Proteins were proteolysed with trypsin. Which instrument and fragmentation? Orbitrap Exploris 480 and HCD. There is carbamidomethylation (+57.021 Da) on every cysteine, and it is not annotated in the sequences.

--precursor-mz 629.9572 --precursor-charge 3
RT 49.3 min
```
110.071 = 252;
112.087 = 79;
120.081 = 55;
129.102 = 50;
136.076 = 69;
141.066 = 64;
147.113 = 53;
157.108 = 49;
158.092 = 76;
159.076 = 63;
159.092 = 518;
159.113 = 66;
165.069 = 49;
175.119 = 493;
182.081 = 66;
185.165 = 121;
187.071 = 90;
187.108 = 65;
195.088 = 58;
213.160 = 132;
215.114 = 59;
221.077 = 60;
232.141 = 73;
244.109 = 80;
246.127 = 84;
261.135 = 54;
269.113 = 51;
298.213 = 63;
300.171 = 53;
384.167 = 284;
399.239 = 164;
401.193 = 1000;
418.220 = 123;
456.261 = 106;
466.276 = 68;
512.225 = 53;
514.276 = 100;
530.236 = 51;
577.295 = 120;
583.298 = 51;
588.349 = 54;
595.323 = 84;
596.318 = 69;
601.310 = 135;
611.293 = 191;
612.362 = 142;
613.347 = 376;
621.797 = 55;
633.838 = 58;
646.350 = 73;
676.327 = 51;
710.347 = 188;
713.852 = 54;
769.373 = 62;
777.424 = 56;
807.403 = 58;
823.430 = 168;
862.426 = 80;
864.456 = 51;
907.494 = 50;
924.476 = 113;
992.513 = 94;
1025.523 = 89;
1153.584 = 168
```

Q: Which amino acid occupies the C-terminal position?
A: It is lysine (K).

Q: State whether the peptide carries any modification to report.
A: Yes, specifically oxidation on M3.

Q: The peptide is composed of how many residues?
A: 16 residues.

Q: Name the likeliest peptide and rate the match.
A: GEM(+15.99)QCIGATTLDEYRK
Match confidence: 0.99
Could also be: none found

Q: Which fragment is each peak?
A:
- imm R-NH3, 112.09
- y1-H2O, 129.10
- imm Y, 136.08
- y1, 147.11
- a2, 159.08
- b2, 187.07
- y3, 466.28
- y10++, 577.30
- y4, 595.32
- y11++, 633.84
- y5, 710.35
- y12++, 713.85
- y13-NH3++, 769.37
- y6, 823.43
- y7, 924.48
- y8, 1025.52
- y10, 1153.58

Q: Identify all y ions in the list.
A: y1, y3, y4, y5, y6, y7, y8, y10, y11 and y12.